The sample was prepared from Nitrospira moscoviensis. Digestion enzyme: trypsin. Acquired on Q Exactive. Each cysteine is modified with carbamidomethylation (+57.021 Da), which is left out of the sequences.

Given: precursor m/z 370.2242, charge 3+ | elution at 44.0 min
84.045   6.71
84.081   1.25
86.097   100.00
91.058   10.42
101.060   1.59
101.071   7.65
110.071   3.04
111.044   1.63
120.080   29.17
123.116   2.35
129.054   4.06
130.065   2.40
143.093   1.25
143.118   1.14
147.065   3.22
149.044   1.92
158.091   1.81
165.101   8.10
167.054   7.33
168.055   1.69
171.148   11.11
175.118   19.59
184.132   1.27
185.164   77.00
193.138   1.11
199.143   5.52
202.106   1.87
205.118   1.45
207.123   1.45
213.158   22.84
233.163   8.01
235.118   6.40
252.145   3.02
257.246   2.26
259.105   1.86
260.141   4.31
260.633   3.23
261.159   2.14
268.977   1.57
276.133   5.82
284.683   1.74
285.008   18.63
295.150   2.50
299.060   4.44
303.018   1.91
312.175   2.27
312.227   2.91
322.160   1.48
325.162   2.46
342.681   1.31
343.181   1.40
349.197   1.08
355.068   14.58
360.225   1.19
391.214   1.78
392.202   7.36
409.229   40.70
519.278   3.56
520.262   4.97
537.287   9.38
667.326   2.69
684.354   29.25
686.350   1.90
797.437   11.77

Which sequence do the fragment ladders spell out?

A precursor at m/z 370.2242 with charge 3+ means a neutral mass of 1107.651 Da.

y ions: C-terminus first, starting mass water plus a proton (19.018):
y1 175.118: +156.100 = R
y2 312.175: +137.057 = H
y3 409.229: +97.054 = P
y4 537.287: +128.058 = Q
y5 684.354: +147.067 = F
y6 797.437: +113.083 = L/I
Delta (MH+ - last y): 311.22 = residues not identified by this step

Beginning at a proton (1.007), read the b ions from the N-terminus:
b2 213.158: +212.151 = a gap that fits L/I + V (order open)
b3 312.227: +99.069 = V

Putting the steps together: <212.151>VLFQPHR. This is not a full sequence. L = Leu or Ile.

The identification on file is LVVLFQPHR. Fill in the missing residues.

LV weighs 212.152, for the gap of 212.151.
Total: 1107.655 Da calculated, 1107.651 Da from the precursor.

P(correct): 99%
Labelled peaks: immonium Q-NH3 = 84.045, immonium L/I = 86.097, immonium Q = 101.071, immonium H = 110.071, immonium F = 120.080, y1-NH3 = 158.091, internal VV-CO = 171.148, y1 = 175.118, a2 = 185.164, internal VV = 199.143, y3++ = 205.118, internal PH-CO = 207.123, b2 = 213.158, internal LF-CO = 233.163, internal PH = 235.118, y4-NH3++ = 260.633, internal LF = 261.159, internal FQ = 276.133, y2-NH3 = 295.150, y2 = 312.175, b3 = 312.227, y5++ = 342.681, internal VLF = 360.225, y3-NH3 = 392.202, y3 = 409.229, y4-H2O = 519.278, y4-NH3 = 520.262, y4 = 537.287, y5-NH3 = 667.326, y5 = 684.354, y6 = 797.437